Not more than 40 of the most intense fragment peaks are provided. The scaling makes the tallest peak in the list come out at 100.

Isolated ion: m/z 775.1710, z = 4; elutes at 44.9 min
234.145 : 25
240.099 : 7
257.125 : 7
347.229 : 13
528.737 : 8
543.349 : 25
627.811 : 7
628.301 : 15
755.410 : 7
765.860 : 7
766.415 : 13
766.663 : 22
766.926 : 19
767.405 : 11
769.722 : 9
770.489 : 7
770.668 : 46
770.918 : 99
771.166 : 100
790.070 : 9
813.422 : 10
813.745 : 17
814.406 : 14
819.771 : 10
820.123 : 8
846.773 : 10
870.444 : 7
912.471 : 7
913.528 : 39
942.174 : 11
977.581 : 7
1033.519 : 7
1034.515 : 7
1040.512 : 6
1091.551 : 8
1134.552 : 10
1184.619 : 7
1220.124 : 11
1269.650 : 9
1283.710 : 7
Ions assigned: 771.166 parent-NH3++++ 13C; 770.918 parent-NH3++++; 770.668 parent-H2O++++; 913.528 y18++; 543.349 y5+; 234.145 y2+; 628.301 b11-NH3++; 347.229 y3+; 1220.124 b23-NH3++; 1269.650 b24-NH3++; 528.737 b9-NH3++; 240.099 b2-NH3+; 257.125 b2+; 627.811 b11-H2O++; 977.581 y19++
Best match: QQQQQHASHAKPSSRPVVFSVGAVPVLSK
Estimated confidence: 0.90
Competing matches: none
Mods: none
Molecular formula: C136H221N43O40
Monoisotopic mass: 3096.6581 Da
Precursor error: -1.0 ppm
Bonds covered: 6 of 28
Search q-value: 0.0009
Source protein: Selenocysteine insertion sequence-binding protein 2 (Secisbp2, Q3U1C4)
Protein's organism: Mus musculus
Order not shown by the fragments: Q3-A10, P12-V24, P25-V26, S28-K29

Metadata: Taxon: Mus musculus. Sample conditions: strain: NRAS-mutated mouse melanoma cells; material: cultured melanoma cells; medium: HAM F-12 with 10% fetal bovine serum; extract: anti-ARAF immunoprecipitation, on-bead tryptic digest. The proteins were cleaved with trypsin. MS instrument: Q Exactive HF-X | fragmentation: HCD.